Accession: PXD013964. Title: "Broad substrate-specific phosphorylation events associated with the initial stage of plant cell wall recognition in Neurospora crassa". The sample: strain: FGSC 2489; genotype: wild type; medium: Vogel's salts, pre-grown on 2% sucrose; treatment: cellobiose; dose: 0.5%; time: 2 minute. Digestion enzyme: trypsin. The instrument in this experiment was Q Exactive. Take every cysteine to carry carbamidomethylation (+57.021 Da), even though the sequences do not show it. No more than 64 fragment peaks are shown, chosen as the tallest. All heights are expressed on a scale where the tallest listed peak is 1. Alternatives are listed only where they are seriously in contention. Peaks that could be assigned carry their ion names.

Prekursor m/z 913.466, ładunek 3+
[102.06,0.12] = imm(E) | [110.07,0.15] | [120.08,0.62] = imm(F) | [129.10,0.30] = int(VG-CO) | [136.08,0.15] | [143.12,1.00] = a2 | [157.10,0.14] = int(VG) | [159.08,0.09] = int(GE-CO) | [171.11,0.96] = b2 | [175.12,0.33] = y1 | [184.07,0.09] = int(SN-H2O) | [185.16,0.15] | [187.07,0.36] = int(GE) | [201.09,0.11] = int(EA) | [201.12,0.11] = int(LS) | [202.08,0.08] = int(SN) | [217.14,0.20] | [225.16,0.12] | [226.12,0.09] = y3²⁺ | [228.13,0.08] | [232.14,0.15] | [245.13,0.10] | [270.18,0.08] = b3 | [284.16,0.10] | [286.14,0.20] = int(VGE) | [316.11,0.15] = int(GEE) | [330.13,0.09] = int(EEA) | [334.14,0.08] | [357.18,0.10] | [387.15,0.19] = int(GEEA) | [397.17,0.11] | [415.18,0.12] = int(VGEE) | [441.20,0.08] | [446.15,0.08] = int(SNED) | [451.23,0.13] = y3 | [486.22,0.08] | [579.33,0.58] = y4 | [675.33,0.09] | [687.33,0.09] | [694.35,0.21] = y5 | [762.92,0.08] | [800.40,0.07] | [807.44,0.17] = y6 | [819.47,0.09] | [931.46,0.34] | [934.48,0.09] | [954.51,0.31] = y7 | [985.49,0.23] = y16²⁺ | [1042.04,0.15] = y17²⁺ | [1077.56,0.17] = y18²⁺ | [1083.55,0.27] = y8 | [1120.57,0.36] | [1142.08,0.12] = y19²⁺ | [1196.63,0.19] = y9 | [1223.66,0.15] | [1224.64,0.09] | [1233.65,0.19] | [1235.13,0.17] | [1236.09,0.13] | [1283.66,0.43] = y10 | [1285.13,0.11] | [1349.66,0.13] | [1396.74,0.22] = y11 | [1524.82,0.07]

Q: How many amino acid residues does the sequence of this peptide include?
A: Its length is 24 residues.

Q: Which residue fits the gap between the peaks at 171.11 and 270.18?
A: The difference is 99.07, which corresponds to valine (V), residue mass 99.07.

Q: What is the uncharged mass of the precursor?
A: 2737.376 Da, from (m/z − 1.00728) × 3.

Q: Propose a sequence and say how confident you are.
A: AVVGEEALSNEDKLSLEFLDKFER 0.99

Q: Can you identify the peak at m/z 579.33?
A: The ion observed at m/z 579.33 is y4. It represents the last 4 residues (KFER), charge 1+.

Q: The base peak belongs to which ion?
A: The m/z 143.12 peak is a2, meaning the first 2 residues (AV), charge 1+, minus CO.

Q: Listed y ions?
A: y1, y3, y4, y5, y6, y7, y8, y9, y10, y11, y16, y17, y18 and y19.

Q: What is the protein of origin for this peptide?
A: V-type proton ATPase subunit B (vma-2, P11593), residues 412 to 435.